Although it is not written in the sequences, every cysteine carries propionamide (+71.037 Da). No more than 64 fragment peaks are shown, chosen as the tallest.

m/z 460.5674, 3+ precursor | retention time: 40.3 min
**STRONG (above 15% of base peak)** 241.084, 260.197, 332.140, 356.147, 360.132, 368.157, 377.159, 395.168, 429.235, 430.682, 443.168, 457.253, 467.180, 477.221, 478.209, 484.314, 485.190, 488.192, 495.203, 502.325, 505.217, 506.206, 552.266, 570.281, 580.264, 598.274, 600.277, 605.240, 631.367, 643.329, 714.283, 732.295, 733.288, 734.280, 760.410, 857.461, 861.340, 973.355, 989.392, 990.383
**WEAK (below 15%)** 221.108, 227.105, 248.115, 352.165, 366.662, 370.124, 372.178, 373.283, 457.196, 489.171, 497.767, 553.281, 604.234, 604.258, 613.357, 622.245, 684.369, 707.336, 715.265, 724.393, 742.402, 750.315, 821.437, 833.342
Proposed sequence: QEQHPEEELIK [high]
PTMs: none; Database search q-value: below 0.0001; Protein: Spectrin alpha chain, non-erythrocytic 1 (SPTAN1, Q13813); Peptide ends: one end was not made by the enzyme; Residues whose order the peaks leave open: Q1-Q3, I10-K11
Fragment annotation:
485.190  int. PEEE
857.461  y7
598.274  int. PEEEL
505.217  b4-H2O
506.206  b4-NH3
990.383  b8-NH3
732.295  b6-NH3
861.340  b7-NH3
760.410  y6
368.157  b3-H2O
631.367  y5
356.147  int. PEE
430.682  b7-H2O^2
395.168  int. EQH
429.235  y7^2
377.159  int. EQH-H2O
989.392  b8-H2O
484.314  y4-H2O
260.197  y2
502.325  y4
495.203  b8-H2O^2
241.084  b2-NH3
742.402  y6-H2O
372.178  int. EEL
373.283  y3
613.357  y5-H2O
227.105  int. PE
497.767  y8^2
553.281  y9-NH3^2

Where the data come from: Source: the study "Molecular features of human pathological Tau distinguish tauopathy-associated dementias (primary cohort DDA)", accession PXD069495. Origin (species): Homo sapiens. Sample details: material: cerebral cortex; clinical group: Alzheimer disease; extract: sarkosyl-insoluble fraction. Protein digestion was performed with trypsin. For these measurements the instrument was timsTOF Pro.